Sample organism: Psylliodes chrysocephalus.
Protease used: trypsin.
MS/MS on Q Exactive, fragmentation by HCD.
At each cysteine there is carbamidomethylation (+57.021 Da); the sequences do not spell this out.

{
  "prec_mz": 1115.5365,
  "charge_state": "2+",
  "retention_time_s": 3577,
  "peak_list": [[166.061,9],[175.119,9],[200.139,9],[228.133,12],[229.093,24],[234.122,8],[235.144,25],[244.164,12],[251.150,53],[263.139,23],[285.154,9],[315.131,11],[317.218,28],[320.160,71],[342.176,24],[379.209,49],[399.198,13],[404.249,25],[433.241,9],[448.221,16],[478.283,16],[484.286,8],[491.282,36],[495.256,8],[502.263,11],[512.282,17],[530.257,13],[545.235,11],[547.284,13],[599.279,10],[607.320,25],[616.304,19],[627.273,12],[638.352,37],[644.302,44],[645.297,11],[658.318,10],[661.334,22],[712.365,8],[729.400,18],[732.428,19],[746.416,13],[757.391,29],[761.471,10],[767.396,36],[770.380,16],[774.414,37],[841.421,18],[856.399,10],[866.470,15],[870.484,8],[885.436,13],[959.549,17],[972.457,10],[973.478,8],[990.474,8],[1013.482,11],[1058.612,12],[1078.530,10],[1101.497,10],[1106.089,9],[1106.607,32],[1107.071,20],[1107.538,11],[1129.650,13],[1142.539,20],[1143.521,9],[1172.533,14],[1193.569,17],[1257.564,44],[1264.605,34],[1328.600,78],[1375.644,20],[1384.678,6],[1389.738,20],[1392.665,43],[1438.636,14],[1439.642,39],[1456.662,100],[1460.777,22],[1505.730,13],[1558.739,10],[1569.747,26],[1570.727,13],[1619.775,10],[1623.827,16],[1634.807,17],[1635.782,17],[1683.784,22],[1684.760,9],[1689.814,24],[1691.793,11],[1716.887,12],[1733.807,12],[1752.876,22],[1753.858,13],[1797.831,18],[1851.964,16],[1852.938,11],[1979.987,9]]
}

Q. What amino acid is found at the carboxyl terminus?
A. K, that is, lysine.

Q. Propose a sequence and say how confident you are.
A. VYGLNNIQADEM[+15.9949]VEFSSGLK (confidence 0.99)

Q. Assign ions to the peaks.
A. {"y3": 317.218, "y4": 404.249, "y5": 491.282, "y6": 638.352, "y7": 767.396, "y8": 866.470, "y10": 1142.539, "y11": 1257.564, "y12": 1328.600, "y13": 1456.662, "y14": 1569.747, "y15": 1683.784, "y16": 1797.831, "b2": 263.139, "b3": 320.160, "b4": 433.241, "b5": 547.284, "b6": 661.334, "b7": 774.414, "y11-CH4SO": 1193.569, "y12-CH4SO": 1264.605, "y13-CH4SO": 1392.665, "y13-H2O": 1438.636, "y13-NH3": 1439.642, "b5-NH3": 530.257, "b6-NH3": 644.302, "b7-NH3": 757.391, "b8-NH3": 885.436, "a2": 235.144, "a7": 746.416, "internal LN-CO": 200.139, "internal LN": 228.133, "internal NN": 229.093, "internal GLN": 285.154, "internal QAD": 315.131, "internal LNN": 342.176, "internal GLNN": 399.198, "internal YGLN": 448.221}

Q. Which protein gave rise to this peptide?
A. ATP synthase subunit alpha (PSYICH_LOCUS15136, A0A9P0DC57), residues 82 to 101.

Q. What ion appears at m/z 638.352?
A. m/z 638.352 represents y6, namely the last 6 residues (FSSGLK), charge 1+.

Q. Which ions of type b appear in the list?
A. b2, b3, b4, b5, b6 and b7.